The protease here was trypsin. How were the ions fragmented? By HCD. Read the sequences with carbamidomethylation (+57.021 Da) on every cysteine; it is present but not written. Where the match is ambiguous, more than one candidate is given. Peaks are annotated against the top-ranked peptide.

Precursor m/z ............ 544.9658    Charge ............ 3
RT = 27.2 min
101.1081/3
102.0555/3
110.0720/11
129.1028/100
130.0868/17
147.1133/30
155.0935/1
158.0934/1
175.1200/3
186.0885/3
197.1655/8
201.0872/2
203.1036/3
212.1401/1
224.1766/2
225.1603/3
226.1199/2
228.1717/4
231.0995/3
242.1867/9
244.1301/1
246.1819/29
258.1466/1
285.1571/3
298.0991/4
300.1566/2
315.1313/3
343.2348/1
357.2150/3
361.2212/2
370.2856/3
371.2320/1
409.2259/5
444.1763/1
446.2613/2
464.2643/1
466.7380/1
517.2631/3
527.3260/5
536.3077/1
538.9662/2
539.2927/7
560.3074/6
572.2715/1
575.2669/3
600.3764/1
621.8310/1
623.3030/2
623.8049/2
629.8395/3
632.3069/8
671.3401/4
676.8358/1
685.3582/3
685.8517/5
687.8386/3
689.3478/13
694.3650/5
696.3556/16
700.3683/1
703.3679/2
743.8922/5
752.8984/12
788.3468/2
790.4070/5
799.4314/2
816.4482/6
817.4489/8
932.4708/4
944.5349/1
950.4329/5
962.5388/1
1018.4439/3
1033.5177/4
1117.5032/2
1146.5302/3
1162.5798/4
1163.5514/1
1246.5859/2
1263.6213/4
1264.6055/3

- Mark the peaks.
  [(147.11, "y(1) +K"), (246.18, "y(2) +V"), (446.26, "y(4) +AE"), (560.31, "y(5) +N"), (689.35, "y(6) +E"), (817.45, "y(7) +K"), (409.23, "y(7)++"), (932.47, "y(8) +D"), (466.74, "y(8)++"), (1033.52, "y(9) +T"), (517.26, "y(9)++"), (1263.62, "y(11) +TE"), (632.31, "y(11)++"), (696.36, "y(12)++ +K"), (752.90, "y(13)++ +L"), (242.19, "b(2) +KL"), (370.29, "b(3) +K"), (600.38, "b(5) +TE"), (816.45, "b(7) +TD"), (944.53, "b(8) +K"), (629.84, "b(11)++ +ENA"), (694.37, "b(12)++ +E"), (743.89, "b(13)++ +V"), (129.10, "y(1)-H2O"), (130.09, "y(1)-NH3"), (228.17, "y(2)-H2O"), (357.22, "y(3)-H2O"), (671.34, "y(6)-H2O"), (1246.59, "y(11)-NH3"), (623.30, "y(11)-H2O++"), (687.84, "y(12)-NH3++"), (224.18, "b(2)-H2O"), (225.16, "b(2)-NH3"), (464.26, "b(8)-NH3++"), (685.36, "b(12)-H2O++"), (685.85, "b(12)-NH3++"), (101.11, "a(1)"), (538.97, "parent-H2O+++"), (539.29, "parent-NH3+++"), (158.09, "NA-CO internal"), (186.09, "NA internal"), (201.09, "AE internal"), (203.10, "TE-CO internal"), (231.10, "TE internal"), (244.13, "DK internal"), (258.15, "KE internal"), (300.16, "AEV internal"), (315.13, "ENA internal"), (343.23, "LKT internal"), (444.18, "ENAE internal"), (102.06, "imm E"), (623.80, "y(11)-H2O++ M+1")]

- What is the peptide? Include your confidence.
  KLKTETDKENAEVK
Estimated probability: 0.99
Competing matches: none close

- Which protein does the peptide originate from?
  Kinectin (KTN1, Q86UP2), residues 270 to 283.

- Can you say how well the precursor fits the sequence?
  Expected m/z 544.9649; deviation +1.6 ppm.

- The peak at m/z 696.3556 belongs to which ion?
  You are looking at y(12)++ at m/z 696.3556, which corresponds to the last 12 residues (KTETDKENAEVK), charge 2+.